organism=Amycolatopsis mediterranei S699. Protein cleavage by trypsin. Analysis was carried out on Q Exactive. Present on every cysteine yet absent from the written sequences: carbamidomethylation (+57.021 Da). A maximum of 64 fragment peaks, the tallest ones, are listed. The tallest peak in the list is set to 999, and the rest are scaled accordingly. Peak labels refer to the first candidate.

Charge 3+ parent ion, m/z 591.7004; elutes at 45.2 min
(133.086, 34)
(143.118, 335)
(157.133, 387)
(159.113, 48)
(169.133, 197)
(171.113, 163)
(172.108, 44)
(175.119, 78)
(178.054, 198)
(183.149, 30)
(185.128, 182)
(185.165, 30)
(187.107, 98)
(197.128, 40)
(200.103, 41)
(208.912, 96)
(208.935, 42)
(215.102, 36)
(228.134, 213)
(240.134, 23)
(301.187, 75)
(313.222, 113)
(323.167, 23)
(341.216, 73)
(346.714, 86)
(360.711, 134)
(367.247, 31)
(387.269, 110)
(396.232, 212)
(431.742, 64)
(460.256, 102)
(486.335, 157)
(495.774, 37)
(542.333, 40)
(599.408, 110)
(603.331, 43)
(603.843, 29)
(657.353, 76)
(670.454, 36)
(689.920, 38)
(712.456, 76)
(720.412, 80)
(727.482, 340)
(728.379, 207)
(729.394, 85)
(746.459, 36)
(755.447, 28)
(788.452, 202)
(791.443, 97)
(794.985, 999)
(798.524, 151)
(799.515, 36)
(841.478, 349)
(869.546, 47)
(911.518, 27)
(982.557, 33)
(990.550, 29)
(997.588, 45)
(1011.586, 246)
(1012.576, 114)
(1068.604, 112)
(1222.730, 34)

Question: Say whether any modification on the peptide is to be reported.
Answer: Negative.

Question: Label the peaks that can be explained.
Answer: 175.119 -> y1, 387.269 -> y3, 486.335 -> y4, 670.454 -> y6, 727.482 -> y7, 798.524 -> y8, 869.546 -> y9, 1222.730 -> y13, 689.920 -> y14²⁺, 746.459 -> y15²⁺, 794.985 -> y16²⁺, 185.128 -> b2, 157.133 -> a2, 200.103 -> internal AAG, 367.247 -> internal PLR

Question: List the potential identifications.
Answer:
* ALPLRPAGQAAGALVLVR (prob. 99%)
Looks chimeric with: AVGILADLQGPK, charge 2, m/z 591.35; its peaks: 171.113 -> b2, 228.134 -> b3, 301.187 -> y3, 341.216 -> b4, 542.333 -> y5, 657.353 -> y6, 841.478 -> y8, 1011.586 -> y10